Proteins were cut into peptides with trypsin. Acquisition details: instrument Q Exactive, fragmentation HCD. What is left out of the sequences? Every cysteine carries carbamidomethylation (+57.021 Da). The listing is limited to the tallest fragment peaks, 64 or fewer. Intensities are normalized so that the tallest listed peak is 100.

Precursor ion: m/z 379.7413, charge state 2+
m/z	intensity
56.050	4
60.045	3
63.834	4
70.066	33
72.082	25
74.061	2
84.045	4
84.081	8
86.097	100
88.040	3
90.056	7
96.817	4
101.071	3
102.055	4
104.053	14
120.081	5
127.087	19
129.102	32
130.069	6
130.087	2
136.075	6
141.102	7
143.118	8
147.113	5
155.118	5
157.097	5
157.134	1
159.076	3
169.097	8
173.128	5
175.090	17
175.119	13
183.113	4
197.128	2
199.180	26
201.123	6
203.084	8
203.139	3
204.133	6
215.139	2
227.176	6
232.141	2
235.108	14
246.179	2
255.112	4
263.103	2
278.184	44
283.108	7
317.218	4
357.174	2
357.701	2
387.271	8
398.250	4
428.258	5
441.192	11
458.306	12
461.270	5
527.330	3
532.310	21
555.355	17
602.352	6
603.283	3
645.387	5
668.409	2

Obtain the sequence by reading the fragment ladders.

The precursor at m/z 379.7413 with charge 2+ has a neutral mass of 757.468 Da.

y fragments, read from the C-terminus, starting with one water and one proton (19.018):
y1 147.113: +128.095 = K
y2 204.133: +57.020 = G
y3 317.218: +113.085 = L/I
y5 461.270: +144.052 = a gap, perhaps G + S
y6 532.310: +71.040 = A
y7 645.387: +113.077 = L/I
Last y ion to whole peptide (MH+): 113.09 = L/I

b fragments, read from the N-terminus, starting with one proton (1.007):
b2 227.176: +226.169 = perhaps L/I + L/I
b? 555.355: +328.179 = a gap, not read here
From the last b ion to the whole peptide (MH+, less water): 185.11 = a gap, perhaps G + K

These steps get as far as LLA(144.052 Da)LGK, leaving the gaps open. Each L may be isoleucine.

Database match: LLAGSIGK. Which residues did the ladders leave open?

144.052 Da is GS, whose residues add up to 144.053.
The peptide's calculated mass is 757.470 Da.

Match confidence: 99%
Ions assigned: Imm-S = 60.045, Imm-K-NH3 = 84.081, Imm-L/I = 86.097, y1-H2O = 129.102, y1-NH3 = 130.087, y1 = 147.113, a2 = 199.180, y2 = 204.133, b2 = 227.176, y3 = 317.218, y5 = 461.270, y6 = 532.310, b6 = 555.355, y7 = 645.387